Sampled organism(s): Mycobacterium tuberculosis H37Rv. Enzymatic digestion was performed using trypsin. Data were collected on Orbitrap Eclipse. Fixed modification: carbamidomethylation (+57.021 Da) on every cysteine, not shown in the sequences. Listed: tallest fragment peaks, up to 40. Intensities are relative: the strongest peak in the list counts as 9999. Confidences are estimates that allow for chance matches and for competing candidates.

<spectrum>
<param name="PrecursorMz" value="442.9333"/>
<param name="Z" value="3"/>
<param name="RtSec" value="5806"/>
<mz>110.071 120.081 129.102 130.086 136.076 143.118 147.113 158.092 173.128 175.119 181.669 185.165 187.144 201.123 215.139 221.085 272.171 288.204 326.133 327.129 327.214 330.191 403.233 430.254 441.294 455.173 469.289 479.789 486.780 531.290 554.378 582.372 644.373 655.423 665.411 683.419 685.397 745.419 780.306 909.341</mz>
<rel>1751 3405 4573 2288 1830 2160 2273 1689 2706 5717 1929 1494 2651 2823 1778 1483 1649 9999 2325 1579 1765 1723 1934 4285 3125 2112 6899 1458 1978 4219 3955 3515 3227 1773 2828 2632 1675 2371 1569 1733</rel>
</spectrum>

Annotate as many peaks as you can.
y1 +R: 175.119
y2 +L: 288.204
y3 +D: 403.233
y4 +Q: 531.290
y5 +I: 644.373
y6 +T: 745.419
b3 +RLG: 327.214
b5 +AA: 469.289
b6 +L: 582.372
b7 +T: 683.419
y1-NH3: 158.092
b7-H2O: 665.411
a5: 441.294
a6: 554.378
a7: 655.423
internal-LT-CO: 187.144
internal-LT: 215.139

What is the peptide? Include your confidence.
RLGAALTIQDLR 99%

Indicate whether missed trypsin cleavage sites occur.
After R1; 1 in total.